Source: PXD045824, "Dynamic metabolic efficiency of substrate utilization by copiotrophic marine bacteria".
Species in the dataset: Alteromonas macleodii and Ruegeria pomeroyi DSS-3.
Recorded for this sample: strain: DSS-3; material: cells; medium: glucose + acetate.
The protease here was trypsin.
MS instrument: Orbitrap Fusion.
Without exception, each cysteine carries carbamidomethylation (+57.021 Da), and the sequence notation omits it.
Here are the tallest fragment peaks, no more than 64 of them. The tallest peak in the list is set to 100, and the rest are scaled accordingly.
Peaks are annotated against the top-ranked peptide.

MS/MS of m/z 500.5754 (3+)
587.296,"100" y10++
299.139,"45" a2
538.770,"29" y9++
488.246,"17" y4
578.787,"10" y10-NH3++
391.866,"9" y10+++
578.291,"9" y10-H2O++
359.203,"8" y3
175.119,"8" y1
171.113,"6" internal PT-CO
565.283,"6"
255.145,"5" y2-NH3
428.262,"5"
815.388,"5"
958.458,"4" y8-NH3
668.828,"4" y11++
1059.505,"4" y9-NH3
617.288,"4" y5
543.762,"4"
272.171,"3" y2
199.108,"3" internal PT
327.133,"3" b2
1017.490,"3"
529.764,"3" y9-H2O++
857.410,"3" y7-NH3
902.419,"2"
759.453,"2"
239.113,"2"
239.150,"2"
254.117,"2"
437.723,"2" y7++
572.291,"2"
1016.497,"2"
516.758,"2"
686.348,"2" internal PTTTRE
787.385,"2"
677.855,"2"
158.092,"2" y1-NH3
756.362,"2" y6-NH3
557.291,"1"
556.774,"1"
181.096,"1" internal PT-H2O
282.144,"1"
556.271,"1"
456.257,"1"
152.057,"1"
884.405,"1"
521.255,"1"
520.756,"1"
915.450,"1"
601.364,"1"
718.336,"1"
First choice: YYPTTTREESPR 0.99
PTMs: none
Chemical formula: C65H98N18O23
Theoretical neutral mass: 1498.7052 Da
Share of listed intensity explained: 83%
Bonds covered: 9 of 11
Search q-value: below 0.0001
Organism: Ruegeria pomeroyi
Measured neutral mass: 1498.704 Da